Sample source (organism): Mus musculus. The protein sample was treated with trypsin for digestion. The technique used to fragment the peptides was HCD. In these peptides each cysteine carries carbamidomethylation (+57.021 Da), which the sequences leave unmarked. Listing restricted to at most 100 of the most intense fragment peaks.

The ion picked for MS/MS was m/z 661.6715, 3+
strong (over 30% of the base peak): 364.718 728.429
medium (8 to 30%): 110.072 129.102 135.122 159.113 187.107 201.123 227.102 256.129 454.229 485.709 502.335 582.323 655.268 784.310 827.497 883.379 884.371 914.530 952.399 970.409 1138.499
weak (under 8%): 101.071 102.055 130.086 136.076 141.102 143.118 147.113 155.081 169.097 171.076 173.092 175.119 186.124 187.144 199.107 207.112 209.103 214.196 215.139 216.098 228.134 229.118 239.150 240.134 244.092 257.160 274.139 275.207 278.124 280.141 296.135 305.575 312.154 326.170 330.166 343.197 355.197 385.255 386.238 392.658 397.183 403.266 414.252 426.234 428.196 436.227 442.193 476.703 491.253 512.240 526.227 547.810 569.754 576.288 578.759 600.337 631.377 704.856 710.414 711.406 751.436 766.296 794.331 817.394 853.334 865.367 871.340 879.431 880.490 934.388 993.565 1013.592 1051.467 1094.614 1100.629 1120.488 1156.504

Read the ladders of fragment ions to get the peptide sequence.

The precursor sits at m/z 661.6715 with charge 3+, so the neutral mass is 1981.993 Da.

y ions, from the C-terminus, starting at water plus a proton (19.018):
y1 147.113: +128.095 = K
y2 275.207: +128.094 = K
y3 403.266: +128.059 = Q
y4 502.335: +99.069 = V
y5 631.377: +129.042 = E
y6 728.429: +97.052 = P
y7 827.497: +99.068 = V
y8 914.530: +87.033 = S
y9 1013.592: +99.062 = V
y10 1100.629: +87.037 = S
Beyond the last y ion, up to the whole peptide (MH+): 882.37 = residues not identified by this step

b series | from N-terminus | start H+ (1.007):
b 296.135: +295.128 = residues not identified by this step
b 397.183: +101.048 = T
b 526.227: +129.044 = E
b 655.268: +129.041 = E
b 784.310: +129.042 = E
b 883.379: +99.069 = V
b 970.409: +87.030 = S
b 1156.504: +186.095 = a gap (could be W, or S + V, in either order)

Combined: {295.128}TEEEVSVSVPEVQKK. These steps give only the mass of each gap.

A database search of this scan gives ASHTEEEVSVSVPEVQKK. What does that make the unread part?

295.128 Da is ASH, whose residues add up to 295.128.
Whole peptide: calculated 1981.996 Da, measured 1981.993.

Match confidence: confident
Marked peaks: 101.071 -> Q immonium, 102.055 -> E immonium, 110.072 -> H immonium, 129.102 -> y1-H2O, 130.086 -> y1-NH3, 147.113 -> y1, 159.113 -> VS-CO internal, 169.097 -> VS-H2O internal, 187.107 -> VS internal, 199.107 -> PE-CO internal, 201.123 -> EV-CO internal, 227.102 -> PE internal, 228.134 -> VQ internal, 229.118 -> EV internal, 256.129 -> SVS-H2O internal, 257.160 -> QK internal, 274.139 -> SVS internal, 275.207 -> y2, 278.124 -> b3-H2O, 296.135 -> b3, 326.170 -> VPE internal, 364.718 -> y6++, 385.255 -> y3-H2O, 386.238 -> y3-NH3, 392.658 -> b7++, 397.183 -> b4, 403.266 -> y3, 414.252 -> y7++, 442.193 -> b8++, 454.229 -> PEVQ internal, 476.703 -> b9-H2O++, 485.709 -> b9++, 502.335 -> y4, 526.227 -> b5, 569.754 -> b11-H2O++, 578.759 -> b11++, 582.323 -> PEVQK internal, 631.377 -> y5, 655.268 -> b6, 710.414 -> y6-H2O, 711.406 -> y6-NH3, 728.429 -> y6, 766.296 -> b7-H2O, 784.310 -> b7, 827.497 -> y7, 865.367 -> b8-H2O, 883.379 -> b8, 914.530 -> y8, 952.399 -> b9-H2O, 970.409 -> b9, 1013.592 -> y9, 1051.467 -> b10-H2O, 1100.629 -> y10, 1138.499 -> b11-H2O, 1156.504 -> b11